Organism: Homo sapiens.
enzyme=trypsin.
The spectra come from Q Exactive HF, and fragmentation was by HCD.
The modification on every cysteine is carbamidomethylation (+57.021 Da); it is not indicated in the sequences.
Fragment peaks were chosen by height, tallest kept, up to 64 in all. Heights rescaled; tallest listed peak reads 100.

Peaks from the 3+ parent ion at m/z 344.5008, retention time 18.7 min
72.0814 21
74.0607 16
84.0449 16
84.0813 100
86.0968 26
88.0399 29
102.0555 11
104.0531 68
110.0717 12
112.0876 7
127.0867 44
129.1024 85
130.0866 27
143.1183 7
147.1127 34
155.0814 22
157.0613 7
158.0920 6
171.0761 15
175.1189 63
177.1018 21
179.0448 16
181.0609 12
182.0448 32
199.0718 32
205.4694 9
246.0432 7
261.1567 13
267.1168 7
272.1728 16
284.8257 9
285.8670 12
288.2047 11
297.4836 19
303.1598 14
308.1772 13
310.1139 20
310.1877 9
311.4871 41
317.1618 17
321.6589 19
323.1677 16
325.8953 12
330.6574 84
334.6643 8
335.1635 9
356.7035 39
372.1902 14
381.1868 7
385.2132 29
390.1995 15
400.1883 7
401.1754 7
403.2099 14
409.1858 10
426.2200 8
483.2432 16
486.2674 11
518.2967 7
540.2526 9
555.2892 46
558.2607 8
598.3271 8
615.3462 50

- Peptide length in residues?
  The peptide has 9 residues.

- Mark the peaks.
  147.11 y1 | 74.06 y1²⁺ | 261.16 y2 | 390.20 y3 | 518.30 y4 | 615.35 y5 | 308.18 y5²⁺ | 356.70 y6²⁺ | 385.21 y7²⁺ | 129.10 y1-H2O | 130.09 y1-NH3 | 372.19 y3-H2O | 598.33 y5-NH3 | 199.07 b2-CH4SO | 88.04 a1 | 323.17 precursor-CH4SO³⁺ | 84.04 E-H2O immonium | 84.08 K-NH3 immonium | 102.06 E immonium | 104.05 M immonium

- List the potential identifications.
  DM(+15.99)GPPKENK, probability 0.99

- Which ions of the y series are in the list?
  y1, y2, y3, y4, y5, y6 and y7.

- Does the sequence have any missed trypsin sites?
  1: after K6.

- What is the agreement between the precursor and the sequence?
  We calculate m/z 344.4991, so the error is +5.1 ppm.

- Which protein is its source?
  Microtubule-associated protein 4 (MAP4, P27816), residues 369 to 377.